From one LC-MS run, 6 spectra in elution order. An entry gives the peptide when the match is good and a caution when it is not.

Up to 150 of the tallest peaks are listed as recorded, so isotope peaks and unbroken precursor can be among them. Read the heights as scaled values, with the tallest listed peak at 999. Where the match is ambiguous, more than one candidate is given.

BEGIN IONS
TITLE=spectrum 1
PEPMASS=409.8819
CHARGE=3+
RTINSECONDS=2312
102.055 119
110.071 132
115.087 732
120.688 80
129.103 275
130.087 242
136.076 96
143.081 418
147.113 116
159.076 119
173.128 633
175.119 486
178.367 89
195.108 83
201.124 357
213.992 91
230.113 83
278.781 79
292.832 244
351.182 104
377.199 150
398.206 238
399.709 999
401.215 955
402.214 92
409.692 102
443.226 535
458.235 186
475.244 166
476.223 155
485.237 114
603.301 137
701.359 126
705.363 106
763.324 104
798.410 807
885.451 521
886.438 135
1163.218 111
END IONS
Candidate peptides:
1. AASLSPK(cam)DPER	55%
2. AASLSPKD(cam)PER	15%
The peaks do not settle the modification site.
Fragment annotation, taking the likeliest candidate: {"102.055": "imm E", "115.087": "a2+", "143.081": "b2+", "159.076": "internal-AS", "173.128": "internal-SL-CO", "175.119": "y1+", "201.124": "internal-SL", "230.113": "b3+", "351.182": "y5++", "398.206": "internal-PK(cam)D", "399.709": "y6++", "401.215": "y3+", "443.226": "y7++", "485.237": "internal-SPK(cam)D", "701.359": "y5+", "798.410": "y6+", "885.451": "y7+"}

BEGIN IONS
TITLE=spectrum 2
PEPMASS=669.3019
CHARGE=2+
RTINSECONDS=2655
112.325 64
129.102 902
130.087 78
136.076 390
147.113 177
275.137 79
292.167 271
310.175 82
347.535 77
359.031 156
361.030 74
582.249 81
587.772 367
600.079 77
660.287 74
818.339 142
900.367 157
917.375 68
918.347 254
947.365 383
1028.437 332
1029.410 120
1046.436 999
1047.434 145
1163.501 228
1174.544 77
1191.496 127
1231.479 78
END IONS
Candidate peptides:
1. YKVENEDQYK, carrying a sodium ion in place of a proton (+21.982 Da) at an undetermined site	90%
Fragment annotation: {"129.102": "y1-H2O+", "130.087": "y1-NH3+", "136.076": "imm Y", "147.113": "y1+", "275.137": "b2-NH3+", "292.167": "b2+", "310.175": "y2+", "587.772": "y9++", "660.287": "parent-H2O++", "818.339": "y6+", "900.367": "b7+", "947.365": "y7+", "1028.437": "b8+", "1029.410": "y8-NH3+", "1046.436": "y8+", "1047.434": "y8+ isotope", "1163.501": "a9+", "1174.544": "y9+", "1191.496": "b9+"}

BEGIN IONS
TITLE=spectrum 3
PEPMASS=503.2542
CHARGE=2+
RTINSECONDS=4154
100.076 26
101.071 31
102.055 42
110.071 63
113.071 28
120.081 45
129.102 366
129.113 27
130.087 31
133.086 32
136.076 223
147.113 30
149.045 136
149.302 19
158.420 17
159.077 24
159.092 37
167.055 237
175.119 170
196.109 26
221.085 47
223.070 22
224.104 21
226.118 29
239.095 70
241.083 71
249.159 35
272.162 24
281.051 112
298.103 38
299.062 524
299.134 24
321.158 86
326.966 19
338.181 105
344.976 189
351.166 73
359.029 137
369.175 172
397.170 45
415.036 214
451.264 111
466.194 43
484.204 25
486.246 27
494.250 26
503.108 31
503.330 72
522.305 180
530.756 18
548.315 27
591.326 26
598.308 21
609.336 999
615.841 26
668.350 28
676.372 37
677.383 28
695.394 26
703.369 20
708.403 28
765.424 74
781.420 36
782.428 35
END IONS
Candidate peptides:
1. (pyro)-EEGVSALYR	75%
Fragment annotation: {"102.055": "imm E", "129.113": "imm R", "136.076": "imm Y", "159.077": "internal-SA", "175.119": "y1+", "223.070": "b2-H2O+", "241.083": "b2+", "272.162": "internal-SAL", "298.103": "b3+", "321.158": "y2-NH3+", "338.181": "y2+", "369.175": "a4+", "397.170": "b4+", "451.264": "y3+", "466.194": "b5-H2O+", "484.204": "b5+", "494.250": "parent-H2O++", "522.305": "y4+", "591.326": "y5-H2O+", "609.336": "y5+", "708.403": "y6+", "765.424": "y7+"}

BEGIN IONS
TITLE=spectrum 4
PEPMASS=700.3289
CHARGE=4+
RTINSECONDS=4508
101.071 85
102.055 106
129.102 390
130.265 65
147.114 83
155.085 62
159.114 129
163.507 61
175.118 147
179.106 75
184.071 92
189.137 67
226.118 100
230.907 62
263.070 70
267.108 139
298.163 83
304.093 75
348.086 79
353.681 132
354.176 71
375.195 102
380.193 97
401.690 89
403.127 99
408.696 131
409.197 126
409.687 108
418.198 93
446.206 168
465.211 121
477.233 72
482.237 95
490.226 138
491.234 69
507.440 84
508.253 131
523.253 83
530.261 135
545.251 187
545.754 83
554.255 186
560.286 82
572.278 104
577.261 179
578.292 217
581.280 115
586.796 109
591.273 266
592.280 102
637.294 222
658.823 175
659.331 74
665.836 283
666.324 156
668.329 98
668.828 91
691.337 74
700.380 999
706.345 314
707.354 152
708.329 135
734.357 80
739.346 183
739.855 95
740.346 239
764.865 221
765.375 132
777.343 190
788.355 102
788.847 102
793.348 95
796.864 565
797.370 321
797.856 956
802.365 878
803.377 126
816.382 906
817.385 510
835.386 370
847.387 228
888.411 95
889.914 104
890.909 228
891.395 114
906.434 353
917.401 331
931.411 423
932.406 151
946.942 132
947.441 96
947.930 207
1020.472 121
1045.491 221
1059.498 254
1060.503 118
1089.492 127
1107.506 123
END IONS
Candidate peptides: unassigned

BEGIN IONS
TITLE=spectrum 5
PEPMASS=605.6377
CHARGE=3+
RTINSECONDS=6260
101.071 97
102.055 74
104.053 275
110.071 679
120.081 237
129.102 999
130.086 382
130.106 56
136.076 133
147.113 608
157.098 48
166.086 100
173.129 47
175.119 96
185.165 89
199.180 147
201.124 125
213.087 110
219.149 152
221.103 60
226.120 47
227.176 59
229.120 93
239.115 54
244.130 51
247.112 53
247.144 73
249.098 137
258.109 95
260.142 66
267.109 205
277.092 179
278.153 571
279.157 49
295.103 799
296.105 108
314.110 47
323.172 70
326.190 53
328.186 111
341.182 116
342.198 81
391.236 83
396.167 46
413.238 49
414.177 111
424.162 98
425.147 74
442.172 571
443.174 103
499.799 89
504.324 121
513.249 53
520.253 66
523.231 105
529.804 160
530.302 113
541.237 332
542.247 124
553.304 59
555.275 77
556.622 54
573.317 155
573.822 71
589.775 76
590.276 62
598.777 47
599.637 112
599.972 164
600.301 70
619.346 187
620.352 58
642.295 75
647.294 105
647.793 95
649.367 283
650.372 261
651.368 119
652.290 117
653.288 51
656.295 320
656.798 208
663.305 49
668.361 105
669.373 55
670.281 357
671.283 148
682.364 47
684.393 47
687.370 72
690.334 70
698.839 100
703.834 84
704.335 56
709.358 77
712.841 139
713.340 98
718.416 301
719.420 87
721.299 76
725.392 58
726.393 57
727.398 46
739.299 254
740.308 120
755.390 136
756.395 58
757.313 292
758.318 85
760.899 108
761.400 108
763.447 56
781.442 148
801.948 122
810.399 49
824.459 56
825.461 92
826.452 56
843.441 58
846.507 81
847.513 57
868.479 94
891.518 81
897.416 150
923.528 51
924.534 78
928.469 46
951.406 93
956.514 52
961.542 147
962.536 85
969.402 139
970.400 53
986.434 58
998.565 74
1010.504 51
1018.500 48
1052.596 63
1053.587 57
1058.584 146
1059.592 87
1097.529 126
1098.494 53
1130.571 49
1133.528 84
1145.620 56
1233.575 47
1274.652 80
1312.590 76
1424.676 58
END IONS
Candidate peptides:
1. (fo)-EHFVESPDKVDLIMK	85%
Mods: formylation on the N-terminus
Fragment annotation: {"102.055": "imm E", "104.053": "imm M", "110.071": "imm H", "120.081": "imm F", "129.102": "y1-H2O+", "130.086": "y1-NH3+", "130.106": "y1-H2O+ isotope", "147.113": "y1+", "199.180": "internal-LI-CO", "201.124": "internal-VE-CO", "213.087": "internal-PD", "219.149": "internal-FV-CO", "227.176": "internal-LI", "229.120": "internal-VE", "244.130": "internal-DK", "247.144": "internal-FV", "260.142": "y2-H2O+", "267.109": "a2+", "277.092": "b2-H2O+", "278.153": "y2+", "279.157": "y2+ isotope", "295.103": "b2+", "296.105": "b2+ isotope", "328.186": "internal-VDL", "341.182": "internal-PDK", "391.236": "y3+", "414.177": "a3+", "424.162": "b3-H2O+", "442.172": "b3+", "443.174": "b3+ isotope", "504.324": "y4+", "523.231": "b4-H2O+", "529.804": "y9++", "530.302": "y9++ isotope", "541.237": "b4+", "555.275": "internal-PDKVD", "573.317": "y10++", "573.822": "y10++ isotope", "589.775": "b10-H2O++", "590.276": "b10-H2O++ isotope", "598.777": "b10++", "599.637": "parent-H2O+++", "599.972": "parent-NH3+++", "619.346": "y5+", "620.352": "y5+ isotope", "647.294": "b11-H2O++", "647.793": "b11-H2O++ isotope", "656.295": "b11++", "656.798": "b11++ isotope", "668.361": "internal-PDKVDL", "670.281": "b5+", "671.283": "b5+ isotope", "687.370": "y12++", "703.834": "b12-H2O++", "704.335": "b12-H2O++ isotope", "712.841": "b12++", "713.340": "b12++ isotope", "718.416": "y6+", "719.420": "y6+ isotope", "739.299": "b6-H2O+", "740.308": "b6-H2O+ isotope", "757.313": "b6+", "758.318": "b6+ isotope", "760.899": "y13++", "761.400": "y13++ isotope", "846.507": "y7+", "847.513": "y7+ isotope", "961.542": "y8+", "969.402": "b8+", "970.400": "b8+ isotope", "1058.584": "y9+", "1059.592": "y9+ isotope", "1145.620": "y10+", "1274.652": "y11+", "1424.676": "b12+"}

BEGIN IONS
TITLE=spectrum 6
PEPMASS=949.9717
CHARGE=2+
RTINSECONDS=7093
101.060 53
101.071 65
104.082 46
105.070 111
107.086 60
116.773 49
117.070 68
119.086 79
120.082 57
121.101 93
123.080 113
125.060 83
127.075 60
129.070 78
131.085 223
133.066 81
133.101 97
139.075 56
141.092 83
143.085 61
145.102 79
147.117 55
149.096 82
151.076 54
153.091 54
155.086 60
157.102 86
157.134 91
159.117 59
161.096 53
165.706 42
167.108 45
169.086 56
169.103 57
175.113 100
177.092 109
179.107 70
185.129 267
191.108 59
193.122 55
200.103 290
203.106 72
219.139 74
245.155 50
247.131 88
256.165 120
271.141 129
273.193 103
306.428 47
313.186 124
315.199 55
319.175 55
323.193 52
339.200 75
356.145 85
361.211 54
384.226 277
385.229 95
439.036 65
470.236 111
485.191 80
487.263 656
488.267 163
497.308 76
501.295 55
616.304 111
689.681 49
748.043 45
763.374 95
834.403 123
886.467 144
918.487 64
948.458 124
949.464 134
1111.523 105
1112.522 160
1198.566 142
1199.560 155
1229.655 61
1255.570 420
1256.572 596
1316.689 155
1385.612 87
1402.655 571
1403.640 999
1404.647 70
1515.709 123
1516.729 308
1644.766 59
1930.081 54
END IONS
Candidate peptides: not identified

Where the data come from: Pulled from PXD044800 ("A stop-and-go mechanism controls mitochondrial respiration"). The material is from Saccharomyces cerevisiae. Conditions of this sample: material: mitochondria. The peptides result from digestion with trypsin. Data acquired on Orbitrap Exploris 480.